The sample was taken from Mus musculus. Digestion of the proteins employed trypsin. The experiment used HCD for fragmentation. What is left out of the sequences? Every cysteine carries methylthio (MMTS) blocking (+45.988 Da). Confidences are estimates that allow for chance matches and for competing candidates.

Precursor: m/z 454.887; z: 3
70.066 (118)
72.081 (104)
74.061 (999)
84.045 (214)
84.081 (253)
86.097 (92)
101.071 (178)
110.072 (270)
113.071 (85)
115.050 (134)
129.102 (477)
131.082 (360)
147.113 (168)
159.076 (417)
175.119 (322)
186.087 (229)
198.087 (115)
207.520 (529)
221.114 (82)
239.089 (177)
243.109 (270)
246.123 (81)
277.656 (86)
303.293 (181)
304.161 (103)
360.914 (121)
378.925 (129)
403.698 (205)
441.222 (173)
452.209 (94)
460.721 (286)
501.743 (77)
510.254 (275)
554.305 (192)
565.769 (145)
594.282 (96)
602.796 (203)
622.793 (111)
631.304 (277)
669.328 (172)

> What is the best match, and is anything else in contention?
  TGGQVNHDLHER, probability 99%

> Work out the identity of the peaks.
imm(V) = 72.081 | a1+ = 74.061 | imm(E-H2O) = 84.045 | imm(L/I) = 86.097 | imm(Q) = 101.071 | imm(H) = 110.072 | int(GG) = 115.050 | a2+ = 131.082 | b2+ = 159.076 | y1+ = 175.119 | int(GQ) = 186.087 | b3-H2O+ = 198.087 | y3++ = 221.114 | int(GGQ) = 243.109 | y4++ = 277.656 | y2+ = 304.161 | y6++ = 403.698 | y3+ = 441.222 | y7-NH3++ = 452.209 | y7++ = 460.721 | y8-NH3++ = 501.743 | y8++ = 510.254 | y4+ = 554.305 | y9-NH3++ = 565.769 | y10-NH3++ = 594.282 | y10++ = 602.796 | y11-NH3++ = 622.793 | y11++ = 631.304 | y5+ = 669.328

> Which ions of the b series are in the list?
b2.

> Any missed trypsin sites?
Zero missed sites.